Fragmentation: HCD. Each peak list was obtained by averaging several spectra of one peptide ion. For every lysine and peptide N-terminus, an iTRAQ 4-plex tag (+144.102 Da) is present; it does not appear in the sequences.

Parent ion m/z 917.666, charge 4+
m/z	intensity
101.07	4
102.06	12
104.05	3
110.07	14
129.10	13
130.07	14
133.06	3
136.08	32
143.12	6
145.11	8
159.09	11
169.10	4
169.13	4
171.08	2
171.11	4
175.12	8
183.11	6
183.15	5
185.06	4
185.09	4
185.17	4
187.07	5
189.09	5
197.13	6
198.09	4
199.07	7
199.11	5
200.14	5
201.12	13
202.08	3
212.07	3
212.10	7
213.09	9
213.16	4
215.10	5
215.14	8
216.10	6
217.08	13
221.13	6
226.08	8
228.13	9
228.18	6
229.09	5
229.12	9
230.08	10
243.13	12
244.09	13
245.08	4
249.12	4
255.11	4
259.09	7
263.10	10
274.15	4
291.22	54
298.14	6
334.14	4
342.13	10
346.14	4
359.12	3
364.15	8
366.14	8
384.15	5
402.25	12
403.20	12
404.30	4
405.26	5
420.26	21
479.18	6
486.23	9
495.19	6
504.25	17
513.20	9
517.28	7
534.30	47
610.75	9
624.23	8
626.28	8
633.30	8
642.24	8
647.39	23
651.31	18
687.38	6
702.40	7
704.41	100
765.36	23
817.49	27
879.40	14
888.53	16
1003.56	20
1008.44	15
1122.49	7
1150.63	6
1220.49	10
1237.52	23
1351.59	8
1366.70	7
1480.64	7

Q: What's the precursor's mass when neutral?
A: Taking the proton mass 1.00728 off the m/z and then multiplying by 4 gives 3666.635 Da.

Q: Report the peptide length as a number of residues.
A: Its length is 29 residues.

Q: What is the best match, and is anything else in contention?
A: EETFNNENDIEGNT[+79.9663]EEIVDTFDALGLNEK (confidence 0.90) or EETFNNENDIEGNTEEIVDT[+79.9663]FDALGLNEK (confidence 0.05)
These differ only in where the modification sits.

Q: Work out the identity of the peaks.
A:
704.41,y5
291.22,y1
534.30,y3
817.49,y6
1237.52,b9
765.36,b5
647.39,y4
420.26,y2
1003.56,y8
651.31,b4
504.25,b3
888.53,y7
1008.44,b7
879.40,b6
217.08,int DT
244.09,int NE
201.12,int DI-CO
402.25,y2-H2O
243.13,int IE
403.20,b2
102.06,immonium E
230.08,int ND
1220.49,b9-NH3
263.10,int FD
486.23,b3-H2O
228.13,int LN
229.12,int DI
364.15,int DTF
215.14,int IE-CO
633.30,b4-H2O
226.08,int NE-H2O
145.11,tag ion
1366.70,y11
517.28,y3-NH3
259.09,int EE
1122.49,b8
199.07,int DT-H2O
687.38,y5-NH3
479.18,int DTFD
221.13,int TF-CO
143.12,int LG-CO
216.10,int NE-CO
1150.63,y9
189.09,int DT-CO
187.07,int EG
229.09,int NN
200.14,int LN-CO
215.10,int VD
185.17,int IV-CO
346.14,int DTF-H2O
249.12,int TF
274.15,b1
334.14,int FDA
171.11,int LG
213.16,int IV
359.12,int END
202.08,int ND-CO

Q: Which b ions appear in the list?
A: b1, b2, b3, b4, b5, b6, b7, b8 and b9.

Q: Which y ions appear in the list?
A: y1, y2, y3, y4, y5, y6, y7, y8, y9 and y11.

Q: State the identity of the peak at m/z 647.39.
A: m/z: 647.39 | Ion: y4 | Description: the last 4 residues (LNEK), charge 1+